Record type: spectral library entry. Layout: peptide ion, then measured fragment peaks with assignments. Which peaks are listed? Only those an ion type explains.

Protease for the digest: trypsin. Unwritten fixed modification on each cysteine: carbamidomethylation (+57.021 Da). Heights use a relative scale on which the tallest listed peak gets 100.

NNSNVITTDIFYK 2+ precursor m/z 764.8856
'120.081','86' [immonium F] '129.102','21' [y1-H2O] '130.086','15' [y1-NH3] '136.076','56' [immonium Y] '147.113','40' [y1]
'184.072','20' [int(NS-H2O)] '202.082','39' [int(NS)] '212.066','56' [b2-NH3] '229.093','68' [b2] '298.114','14' [b3-H2O]
'299.098','17' [b3-NH3] '301.150','12' [int(SNV)] '310.175','22' [y2] '318.127','12' [int(TTD)] '413.139','14' [b4-NH3]
'431.214','14' [int(ITTD)] '457.243','46' [y3] '512.211','20' [b5-NH3] '529.238','31' [b5] '786.403','17' [y6]
'887.448','93' [y7] '1000.531','100' [y8] '1099.596','18' [y9] '1213.633','13' [y10] '1214.644','14' [y10+i]
'1300.664','21' [y11]
Posterior probability: 99%

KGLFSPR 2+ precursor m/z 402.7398
'101.108','2' [a1] '120.081','11' [immonium F] '158.092','3' [y1-NH3] '168.113','2' [b2-H2O] '169.097','7' [b2-NH3]
'175.119','13' [y1] '186.124','3' [b2] '255.145','14' [y2-NH3] '271.213','1' [a3] '272.171','4' [y2]
'281.197','2' [b3-H2O] '282.181','3' [b3-NH3] '299.208','2' [b3] '342.176','5' [y3-NH3] '359.203','9' [y3]
'394.226','12' [parent-NH3(2+)] '405.213','1' [int(GLFS)] '488.261','1' [y4-H2O] '506.272','25' [y4] '515.294','2' [b5-H2O]
'619.357','19' [y5] '658.363','1' [y6-H2O] '659.354','1' [y6-NH3] '676.376','100' [y6]
Posterior probability: 99%

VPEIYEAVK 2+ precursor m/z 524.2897
'102.055','1' [immonium E] '129.102','17' [y1-H2O] '130.086','16' [y1-NH3] '136.075','9' [immonium Y] '147.113','30' [y1]
'169.133','16' [a2] '197.128','14' [b2] '199.107','47' [int(PE-CO)] '201.087','2' [int(EA)] '215.139','5' [int(EI-CO)]
'227.102','70' [int(PE)] '243.134','2' [int(EI)] '246.181','11' [y2] '249.159','4' [int(IY-CO)] '277.154','5' [int(IY)]
'293.112','10' [int(YE)] '300.154','1' [int(EAV)] '317.217','21' [y3] '322.175','1' [int(PEI-H2O)] '326.171','8' [b3]
'340.186','22' [int(PEI)] '364.150','20' [int(YEA)] '388.187','2' [int(EIY-H2O)] '406.196','10' [int(EIY)] '428.250','2' [y4-H2O]
'446.259','12' [y4] '463.217','7' [int(YEAV)] '465.749','9' [y8-H2O(2+)] '474.754','100' [y8(2+)] '477.233','10' [int(IYEA)]
'503.249','6' [int(PEIY)] '535.238','5' [int(EIYE)] '609.323','38' [y5] '632.289','9' [int(PEIYE)] '703.327','24' [int(PEIYEA)]
'722.406','67' [y6] '731.359','1' [b6] '774.399','2' [a7] '802.394','4' [b7] '833.440','8' [y7-H2O]
'851.449','69' [y7] '948.502','29' [y8]
Posterior probability: 99%

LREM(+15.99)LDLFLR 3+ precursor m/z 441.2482
'102.055','5' [immonium E] '120.081','91' [immonium F] '158.092','6' [y1-NH3] '175.118','72' [y1] '201.123','30' [int(LD-CO)]
'229.118','22' [int(LD)] '233.164','19' [int(LF-CO)] '253.165','22' [b2-NH3] '261.158','11' [int(LF)] '270.192','5' [b2]
'271.175','15' [y2-NH3] '273.637','14' [b4(2+)] '288.202','54' [y2] '399.234','35' [b3] '435.269','95' [y3]
'482.269','14' [b4-CH4SO] '546.268','79' [b4] '548.353','100' [y4] '631.356','14' [a5] '645.369','13' [y5-H2O]
'659.350','17' [b5] '663.379','50' [y5] '710.381','31' [b6-CH4SO] '774.378','42' [b6]
Posterior probability: 99%

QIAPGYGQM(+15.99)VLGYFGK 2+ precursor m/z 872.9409
'101.071','9' [a1] '120.081','18' [immonium F] '129.102','21' [y1-H2O] '130.086','9' [y1-NH3] '136.076','33' [immonium Y]
'147.113','19' [y1] '155.081','14' [int(PG)] '186.123','11' [y2-H2O] '204.134','45' [y2] '214.155','100' [a2]
'224.139','26' [b2-H2O] '225.123','12' [b2-NH3] '226.118','10' [int(APG)] '242.150','65' [b2] '295.176','49' [b3-H2O]
'296.160','19' [b3-NH3] '313.187','50' [b3] '318.143','13' [int(PGY)] '351.202','46' [y3] '375.166','7' [int(QM(+15.99)V)]
'503.224','17' [int(PGYGQ)] '514.267','13' [y4] '571.286','46' [y5] '650.258','14' [int(PGYGQM(+15.99))] '684.372','26' [y6]
'684.850','42' [y13-CH4SO(2+)] '716.848','93' [y13(2+)] '720.366','11' [y14-CH4SO(2+)] '752.367','24' [y14(2+)] '783.438','15' [y7]
'863.931','8' [parent-H2O(2+)] '864.434','15' [parent-H2O(2+)+i] '866.475','10' [y8-CH4SO] '930.472','13' [y8] '1051.557','19' [y10-CH4SO]
'1115.555','25' [y10] '1214.615','7' [y11-CH4SO] '1271.640','11' [y12-CH4SO] '1335.636','13' [y12] '1368.695','56' [y13-CH4SO]
'1432.691','47' [y13] '1439.721','10' [y14-CH4SO] '1440.729','13' [y14-CH4SO+i] '1503.733','13' [y14]
Posterior probability: 99%

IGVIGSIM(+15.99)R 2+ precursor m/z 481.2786
'143.118','6' [a2] '158.092','5' [y1-NH3] '171.113','45' [b2] '175.119','27' [y1] '258.144','6' [int(IGS)]
'270.181','42' [b3] '415.728','5' [y8-H2O(2+)] '458.271','12' [y4-CH4SO] '515.293','100' [y5-CH4SO] '522.270','10' [y4]
'579.291','91' [y5] '628.376','80' [y6-CH4SO] '692.375','48' [y6] '727.444','14' [y7-CH4SO] '784.465','61' [y8-CH4SO]
'791.442','7' [y7] '831.435','5' [y8-NH3] '848.464','37' [y8]
Posterior probability: 99%